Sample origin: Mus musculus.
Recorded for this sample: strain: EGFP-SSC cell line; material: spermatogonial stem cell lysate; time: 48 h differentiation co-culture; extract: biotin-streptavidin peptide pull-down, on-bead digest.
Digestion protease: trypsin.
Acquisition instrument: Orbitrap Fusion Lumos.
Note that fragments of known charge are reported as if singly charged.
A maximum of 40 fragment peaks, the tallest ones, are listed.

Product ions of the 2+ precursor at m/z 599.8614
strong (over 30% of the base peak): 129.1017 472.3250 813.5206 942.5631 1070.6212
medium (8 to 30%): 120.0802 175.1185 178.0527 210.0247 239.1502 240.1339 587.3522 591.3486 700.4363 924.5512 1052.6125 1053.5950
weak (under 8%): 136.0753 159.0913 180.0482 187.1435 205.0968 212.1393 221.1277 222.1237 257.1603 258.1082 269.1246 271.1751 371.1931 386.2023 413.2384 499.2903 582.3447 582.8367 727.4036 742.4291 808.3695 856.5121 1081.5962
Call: KQELLDALIR
Assignment confidence: 99%
Mods: none | Precursor mass error: +0.1 ppm | Explained intensity: 76% | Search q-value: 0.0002 | Protein: X-ray repair cross-complementing protein 6 (Xrcc6, P23475) | Observed mass: 1197.708 Da | Order not shown by the fragments: A7-I9
Peaks accounted for: 175.1185: y1 | 472.3250: y4 | 587.3522: y5 | 700.4363: y6 | 813.5206: y7 | 942.5631: y8 | 1070.6212: y9 | 257.1603: b2 | 386.2023: b3 | 499.2903: b4 | 727.4036: b6 | 271.1751: y2-NH3 | 924.5512: y8-H2O | 1052.6125: y9-H2O | 1053.5950: y9-NH3 | 239.1502: b2-H2O | 240.1339: b2-NH3 | 591.3486: p-NH3++ | 258.1082: internal-QE | 371.1931: internal-QEL | 413.2384: internal-LLDA